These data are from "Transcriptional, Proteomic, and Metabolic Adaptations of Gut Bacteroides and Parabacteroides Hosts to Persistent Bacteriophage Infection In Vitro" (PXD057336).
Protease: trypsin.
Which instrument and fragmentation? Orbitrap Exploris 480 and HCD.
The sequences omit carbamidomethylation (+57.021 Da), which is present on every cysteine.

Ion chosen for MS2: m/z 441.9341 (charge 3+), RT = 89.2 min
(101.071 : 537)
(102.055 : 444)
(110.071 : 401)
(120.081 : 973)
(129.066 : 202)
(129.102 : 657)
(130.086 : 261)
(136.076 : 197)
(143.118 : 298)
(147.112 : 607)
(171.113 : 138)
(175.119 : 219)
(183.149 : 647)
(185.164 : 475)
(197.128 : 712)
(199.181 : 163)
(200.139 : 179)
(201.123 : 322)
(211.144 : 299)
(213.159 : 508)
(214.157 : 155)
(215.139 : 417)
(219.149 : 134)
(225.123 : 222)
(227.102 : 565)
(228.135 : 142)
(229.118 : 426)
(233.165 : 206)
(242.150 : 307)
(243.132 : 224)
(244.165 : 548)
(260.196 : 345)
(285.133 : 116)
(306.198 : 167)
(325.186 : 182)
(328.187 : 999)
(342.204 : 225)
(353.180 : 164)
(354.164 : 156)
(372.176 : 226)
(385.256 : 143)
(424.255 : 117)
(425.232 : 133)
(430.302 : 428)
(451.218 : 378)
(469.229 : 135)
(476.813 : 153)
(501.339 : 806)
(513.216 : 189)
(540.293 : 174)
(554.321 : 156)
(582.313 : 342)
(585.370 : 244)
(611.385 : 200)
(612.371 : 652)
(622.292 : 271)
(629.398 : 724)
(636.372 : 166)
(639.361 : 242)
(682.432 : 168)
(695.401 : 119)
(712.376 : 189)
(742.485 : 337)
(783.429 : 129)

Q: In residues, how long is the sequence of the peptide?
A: Number of residues: 12.

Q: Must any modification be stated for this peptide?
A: No.

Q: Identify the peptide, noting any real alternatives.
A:
1. EIEPLLQAGLIK: 99%

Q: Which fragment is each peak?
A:
101.071 imm Q
102.055 a1
129.102 y1-H2O
130.086 y1-NH3
147.112 y1
215.139 a2
225.123 b2-H2O
242.150 AGL internal
243.132 b2
260.196 y2
354.164 b3-H2O
372.176 b3
430.302 y4
451.218 b4-H2O
469.229 b4
476.813 y9^2
501.339 y5
554.321 a5
582.313 b5
612.371 y6-NH3
629.398 y6
695.401 b6
742.485 y7